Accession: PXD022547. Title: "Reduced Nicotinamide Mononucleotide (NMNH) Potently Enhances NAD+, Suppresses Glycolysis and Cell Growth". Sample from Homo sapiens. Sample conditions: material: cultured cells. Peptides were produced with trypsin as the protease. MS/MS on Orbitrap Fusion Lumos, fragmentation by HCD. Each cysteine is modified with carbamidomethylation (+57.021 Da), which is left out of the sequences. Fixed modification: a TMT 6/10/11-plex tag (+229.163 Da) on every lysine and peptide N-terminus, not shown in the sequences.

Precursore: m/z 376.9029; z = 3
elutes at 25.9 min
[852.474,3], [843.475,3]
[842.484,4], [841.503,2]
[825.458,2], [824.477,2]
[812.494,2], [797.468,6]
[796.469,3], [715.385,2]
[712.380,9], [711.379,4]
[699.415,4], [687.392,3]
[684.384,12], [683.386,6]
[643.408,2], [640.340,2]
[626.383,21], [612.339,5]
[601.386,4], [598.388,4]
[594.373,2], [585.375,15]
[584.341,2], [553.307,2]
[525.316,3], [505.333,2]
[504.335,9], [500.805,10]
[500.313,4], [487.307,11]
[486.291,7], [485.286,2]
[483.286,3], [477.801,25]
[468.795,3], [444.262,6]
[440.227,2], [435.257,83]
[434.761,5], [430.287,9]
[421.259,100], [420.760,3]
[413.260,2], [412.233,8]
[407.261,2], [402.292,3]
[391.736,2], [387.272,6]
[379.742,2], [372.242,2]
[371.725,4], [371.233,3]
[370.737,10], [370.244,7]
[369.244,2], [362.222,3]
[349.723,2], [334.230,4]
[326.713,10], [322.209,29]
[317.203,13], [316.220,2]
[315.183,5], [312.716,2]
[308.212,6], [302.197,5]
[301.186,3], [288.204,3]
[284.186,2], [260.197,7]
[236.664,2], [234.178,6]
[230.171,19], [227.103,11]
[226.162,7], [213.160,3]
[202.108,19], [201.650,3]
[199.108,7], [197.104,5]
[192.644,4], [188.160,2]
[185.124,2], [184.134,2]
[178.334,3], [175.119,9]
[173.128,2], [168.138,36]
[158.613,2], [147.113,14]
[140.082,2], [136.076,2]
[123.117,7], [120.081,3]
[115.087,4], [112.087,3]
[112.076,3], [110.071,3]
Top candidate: none found